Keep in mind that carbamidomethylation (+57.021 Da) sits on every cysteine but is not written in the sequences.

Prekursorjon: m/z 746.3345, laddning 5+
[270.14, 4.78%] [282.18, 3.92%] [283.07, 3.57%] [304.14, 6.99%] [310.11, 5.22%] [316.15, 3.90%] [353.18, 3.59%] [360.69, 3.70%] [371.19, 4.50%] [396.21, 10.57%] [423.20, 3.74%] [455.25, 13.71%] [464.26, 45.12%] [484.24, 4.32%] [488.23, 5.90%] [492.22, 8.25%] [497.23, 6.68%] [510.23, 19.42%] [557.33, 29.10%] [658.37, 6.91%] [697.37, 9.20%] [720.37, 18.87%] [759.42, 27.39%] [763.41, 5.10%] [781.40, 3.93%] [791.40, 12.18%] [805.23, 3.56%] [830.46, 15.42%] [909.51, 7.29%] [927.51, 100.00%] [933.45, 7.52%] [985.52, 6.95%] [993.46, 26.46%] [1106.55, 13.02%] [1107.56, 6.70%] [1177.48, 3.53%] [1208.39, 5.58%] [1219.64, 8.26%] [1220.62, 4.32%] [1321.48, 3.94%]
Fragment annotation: 557.33 = y5+, 658.37 = y6+ +T, 759.42 = y7+ +T, 830.46 = y8+ +A, 927.51 = y9+ +P, 464.26 = y9++, 310.11 = b3+ +GHD, 423.20 = b4+ +L, 510.23 = b5+ +S, 304.14 = b6++ +P, 720.37 = b7+ +L, 360.69 = b7++, 791.40 = b8+ +A, 396.21 = b8++, 993.46 = b10+ +SD, 497.23 = b10++, 1106.55 = b11+ +I, 1219.64 = b12+ +L, 909.51 = y9-H2O+, 455.25 = y9-H2O++, 492.22 = b5-H2O+, 488.23 = b10-H2O++, 763.41 = a8+, 270.14 = int(PAT), 282.18 = int(PLA), 316.15 = int(DLS), 371.19 = int(PATT), 484.24 = int(PLASD)
Peptide call: GHDLSPLASDILTNTS[+79.9663]GSM[+15.9949]DEGDDYLPATTPALEK (25%); GHDLSPLASDILTNTSGS[+79.9663]M[+15.9949]DEGDDYLPATTPALEK (25%); GHDLSPLASDILTNT[+79.9663]SGSM[+15.9949]DEGDDYLPATTPALEK (15%); GHDLSPLASDILTNTSGSM[+15.9949]DEGDDY[+79.9663]LPATTPALEK (10%)
The fragments leave the site open.
Measured neutral mass: 3726.636 Da

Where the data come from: The study's record names Macaca mulatta and Rattus norvegicus. Conditions of this sample: material: dorsolateral prefrontal cortex; time: 25.3 years of age; age group: aged; extract: heat-stable fraction, TiO2 phosphopeptide enrichment. The digest was prepared with trypsin. Instrument = Q Exactive.